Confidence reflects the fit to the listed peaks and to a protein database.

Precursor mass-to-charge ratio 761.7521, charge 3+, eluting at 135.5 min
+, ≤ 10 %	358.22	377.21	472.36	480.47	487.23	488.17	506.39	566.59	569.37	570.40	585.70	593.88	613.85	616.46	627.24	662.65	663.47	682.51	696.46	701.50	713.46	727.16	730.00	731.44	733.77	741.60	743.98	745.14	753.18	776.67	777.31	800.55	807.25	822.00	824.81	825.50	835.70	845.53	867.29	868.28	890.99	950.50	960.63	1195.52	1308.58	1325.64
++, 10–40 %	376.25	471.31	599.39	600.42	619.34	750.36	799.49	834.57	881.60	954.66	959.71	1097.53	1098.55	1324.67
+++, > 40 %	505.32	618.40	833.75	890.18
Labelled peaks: [(376.25, "y1"), (505.32, "y2"), (618.40, "y3"), (731.44, "y4"), (845.53, "y5"), (959.71, "y6"), (480.47, "y6²⁺"), (593.88, "y8²⁺"), (471.31, "b2"), (599.39, "b3"), (799.49, "b5"), (950.50, "b6"), (1097.53, "b7"), (1324.67, "b9"), (833.75, "b12²⁺"), (890.18, "b13²⁺"), (487.23, "y2-H2O"), (713.46, "y4-H2O"), (954.66, "b14²⁺ or y14-H2O²⁺"), (377.21, "y1 isotope"), (472.36, "b2 isotope"), (506.39, "y2 isotope"), (619.34, "y3 isotope"), (800.55, "b5 isotope"), (960.63, "y6 isotope"), (1098.55, "b7 isotope"), (1325.64, "b9 isotope")]
Peptide call: (+229.16)-QIQSLC(+47.98)FQVNNLLEK(+229.16) 90%
Mass error: -0.1 ppm
Intensity explained: 69%
Cleavages seen: 11 of 14
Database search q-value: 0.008
From protein: COP9 signalosome complex subunit 4 (COPS4, Q9BT78)
Organism: Homo sapiens
Stretches of unproven order: Q1-I2, S4-L5, Q8-V9

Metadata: Derived from Homo sapiens. Sample conditions: fraction: 18. Protease for the digest: trypsin. Peptides were fragmented with CID and the spectra were recorded on Orbitrap Fusion Lumos. Fragments were measured at unit resolution, so match them within 0.5 m/z.